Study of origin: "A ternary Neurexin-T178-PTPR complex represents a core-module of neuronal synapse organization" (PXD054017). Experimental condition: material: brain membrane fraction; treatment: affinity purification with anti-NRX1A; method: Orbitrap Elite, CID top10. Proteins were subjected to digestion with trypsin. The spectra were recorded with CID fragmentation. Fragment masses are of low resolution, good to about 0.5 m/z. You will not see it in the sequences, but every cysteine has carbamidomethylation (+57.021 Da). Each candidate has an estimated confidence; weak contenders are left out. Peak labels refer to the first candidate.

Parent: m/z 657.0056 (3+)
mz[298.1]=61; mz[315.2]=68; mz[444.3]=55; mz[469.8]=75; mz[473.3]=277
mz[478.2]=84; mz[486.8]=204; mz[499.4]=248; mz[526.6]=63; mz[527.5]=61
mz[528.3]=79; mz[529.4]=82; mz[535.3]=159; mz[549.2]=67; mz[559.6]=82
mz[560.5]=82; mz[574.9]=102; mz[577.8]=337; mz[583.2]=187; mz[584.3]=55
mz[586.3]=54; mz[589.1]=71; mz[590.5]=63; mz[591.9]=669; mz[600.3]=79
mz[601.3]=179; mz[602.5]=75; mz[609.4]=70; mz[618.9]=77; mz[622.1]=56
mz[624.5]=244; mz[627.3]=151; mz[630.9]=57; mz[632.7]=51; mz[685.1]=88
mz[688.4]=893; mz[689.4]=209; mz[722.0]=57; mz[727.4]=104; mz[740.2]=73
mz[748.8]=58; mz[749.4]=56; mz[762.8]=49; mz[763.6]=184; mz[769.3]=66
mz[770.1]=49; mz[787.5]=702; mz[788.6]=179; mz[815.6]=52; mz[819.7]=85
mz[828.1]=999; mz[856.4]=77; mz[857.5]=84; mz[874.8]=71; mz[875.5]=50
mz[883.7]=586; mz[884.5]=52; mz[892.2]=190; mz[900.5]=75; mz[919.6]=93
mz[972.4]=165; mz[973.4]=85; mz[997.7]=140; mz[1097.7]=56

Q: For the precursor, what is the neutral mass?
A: The m/z less the proton mass (1.00728), all multiplied by 3, is 1967.995 Da.

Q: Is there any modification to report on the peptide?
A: The answer is yes: oxidation on M6.

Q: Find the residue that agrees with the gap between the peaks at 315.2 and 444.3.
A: A difference of 129.1 is observed; it matches glutamate (E), residue mass 129.0.

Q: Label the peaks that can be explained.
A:
315.2 b2
444.3 b3
473.3 y4
486.8 b7^2+
499.4 y9^2+
535.3 b8^2+
591.9 b9^2+
600.3 b4
601.3 y5
602.5 y5 isotope
685.1 b11^2+
688.4 y6
689.4 y6 isotope
748.8 b12^2+
763.6 y13^2+
787.5 y7
788.6 y7 isotope
828.1 y14^2+
892.2 y15^2+
900.5 y8
972.4 b7
973.4 b7 isotope
997.7 y9

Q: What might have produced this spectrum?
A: WQERPM[+15.9949]QPLVSQGQLR, confident

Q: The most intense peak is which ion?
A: The signal at m/z 828.1 is annotated y14^2+: the last 14 residues (ERPMQPLVSQGQLR), charge 2+.

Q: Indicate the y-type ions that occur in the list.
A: y4, y5, y6, y7, y8, y9, y13, y14 and y15.